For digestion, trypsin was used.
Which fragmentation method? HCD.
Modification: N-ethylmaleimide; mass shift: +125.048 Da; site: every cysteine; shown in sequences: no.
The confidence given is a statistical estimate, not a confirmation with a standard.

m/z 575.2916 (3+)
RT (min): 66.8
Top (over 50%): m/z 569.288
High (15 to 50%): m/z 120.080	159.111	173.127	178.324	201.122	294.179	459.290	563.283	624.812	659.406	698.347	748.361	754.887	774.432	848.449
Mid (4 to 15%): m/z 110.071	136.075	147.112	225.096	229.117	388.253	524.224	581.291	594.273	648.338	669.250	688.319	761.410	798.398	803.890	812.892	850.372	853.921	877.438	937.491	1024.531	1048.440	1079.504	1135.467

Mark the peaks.
* 110.071 = imm H
* 120.080 = imm F
* 136.075 = imm Y
* 147.112 = y1
* 173.127 = int SL-CO
* 201.122 = int SL
* 225.096 = int SH
* 388.253 = y4
* 459.290 = y5
* 524.224 = b9-H2O++
* 563.283 = b5
* 569.288 = precursor-H2O+++
* 581.291 = y11++
* 624.812 = y12++
* 659.406 = y7
* 688.319 = b13-H2O++
* 698.347 = y13++
* 754.887 = y14++
* 774.432 = y8
* 798.398 = y15++
* 937.491 = y9
* 1024.531 = y10
* 1048.440 = b9-NH3
* 1135.467 = b10-NH3

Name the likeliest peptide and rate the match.
QSLFSHSYDSLAGALK
Conf.: 0.99

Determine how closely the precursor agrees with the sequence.
Calculation gives m/z 575.2932, hence an error of -2.7 ppm.

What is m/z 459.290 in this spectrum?
m/z 459.290 is due to y5, that is, the last 5 residues (AGALK), charge 1+.

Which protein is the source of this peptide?
Leucine rich repeat domain containing protein (AAT19DRAFT_13977, A0A2T0AAD2, Rhodotorula toruloides), residues 129 to 144; the same sequence is also encoded elsewhere (other genes: 1).

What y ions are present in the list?
y1, y4, y5, y7, y8, y9, y10, y11, y12, y13, y14 and y15.